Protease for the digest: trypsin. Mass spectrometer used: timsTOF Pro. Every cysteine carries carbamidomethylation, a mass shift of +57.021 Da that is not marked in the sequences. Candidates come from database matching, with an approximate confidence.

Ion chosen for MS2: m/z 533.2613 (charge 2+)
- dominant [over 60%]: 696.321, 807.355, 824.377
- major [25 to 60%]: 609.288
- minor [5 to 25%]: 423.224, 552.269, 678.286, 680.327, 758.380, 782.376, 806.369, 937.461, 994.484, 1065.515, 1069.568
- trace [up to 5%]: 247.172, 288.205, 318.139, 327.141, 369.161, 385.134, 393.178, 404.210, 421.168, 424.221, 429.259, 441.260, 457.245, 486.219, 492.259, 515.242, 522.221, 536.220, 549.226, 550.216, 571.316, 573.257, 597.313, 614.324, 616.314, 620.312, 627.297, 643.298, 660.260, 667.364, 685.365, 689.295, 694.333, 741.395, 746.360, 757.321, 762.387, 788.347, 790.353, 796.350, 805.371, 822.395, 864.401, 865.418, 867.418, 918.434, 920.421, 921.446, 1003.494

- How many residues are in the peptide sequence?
  The peptide is 10 residues long.

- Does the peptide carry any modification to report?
  No, there is none to report.

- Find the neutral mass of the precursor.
  1064.508 Da, obtained as 2 × (m/z − 1.00728).

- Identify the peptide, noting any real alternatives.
  AGIQSGEFEK (0.99)

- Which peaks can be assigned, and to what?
  y3+ 423.224 | b5+ 457.245 | y4+ 552.269 | y5+ 609.288 | b7+ 643.298 | y6+ 696.321 | y7-H2O+ 806.369 | y7-NH3+ 807.355 | y7+ 824.377 | y8+ 937.461 | y9+ 994.484 | precursor+ 1065.515

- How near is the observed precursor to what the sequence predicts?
  The theoretical m/z is 533.2642, which gives an error of -5.4 ppm.

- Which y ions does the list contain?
  y3, y4, y5, y6, y7, y8 and y9.

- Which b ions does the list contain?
  b5 and b7.

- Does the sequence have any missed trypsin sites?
  No, none.